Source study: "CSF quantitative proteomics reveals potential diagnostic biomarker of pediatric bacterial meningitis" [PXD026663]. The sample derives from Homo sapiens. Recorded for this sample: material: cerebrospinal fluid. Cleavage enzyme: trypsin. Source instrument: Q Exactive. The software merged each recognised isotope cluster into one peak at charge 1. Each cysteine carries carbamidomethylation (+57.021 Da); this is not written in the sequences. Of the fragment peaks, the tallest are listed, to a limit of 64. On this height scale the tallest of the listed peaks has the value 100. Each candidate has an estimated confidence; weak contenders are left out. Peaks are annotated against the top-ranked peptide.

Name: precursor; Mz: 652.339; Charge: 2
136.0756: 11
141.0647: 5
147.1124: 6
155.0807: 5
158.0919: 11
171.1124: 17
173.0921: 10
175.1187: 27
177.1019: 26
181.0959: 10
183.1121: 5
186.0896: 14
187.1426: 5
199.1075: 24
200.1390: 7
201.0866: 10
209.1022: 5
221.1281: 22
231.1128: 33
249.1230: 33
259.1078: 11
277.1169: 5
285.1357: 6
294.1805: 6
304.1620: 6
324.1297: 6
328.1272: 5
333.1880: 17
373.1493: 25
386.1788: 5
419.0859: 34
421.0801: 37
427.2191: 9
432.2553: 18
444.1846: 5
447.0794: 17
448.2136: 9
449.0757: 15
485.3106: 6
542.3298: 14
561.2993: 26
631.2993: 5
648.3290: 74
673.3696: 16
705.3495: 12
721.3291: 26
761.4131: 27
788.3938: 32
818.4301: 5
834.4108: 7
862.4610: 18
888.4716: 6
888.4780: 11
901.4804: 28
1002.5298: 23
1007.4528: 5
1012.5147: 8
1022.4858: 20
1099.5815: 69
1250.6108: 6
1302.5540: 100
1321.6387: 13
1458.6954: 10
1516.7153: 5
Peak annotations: 147.1124 (y1), 485.3106 (y4), 542.3298 (y5), 673.3696 (y6), 788.3938 (y7), 901.4804 (y8), 1002.5298 (y9), 1099.5815 (y10), 177.1019 (a2), 427.2191 (internal PTID)
Top hit: GFPTIDMGPQLK (prob. 0.99)
Explained intensity: 21%; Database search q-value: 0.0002; Protein: Receptor-type tyrosine-protein phosphatase delta (PTPRD, P23468); Location: 124-135; Observed mass: 1302.663 Da; Residues whose order the peaks leave open: G1-F2, P9-L11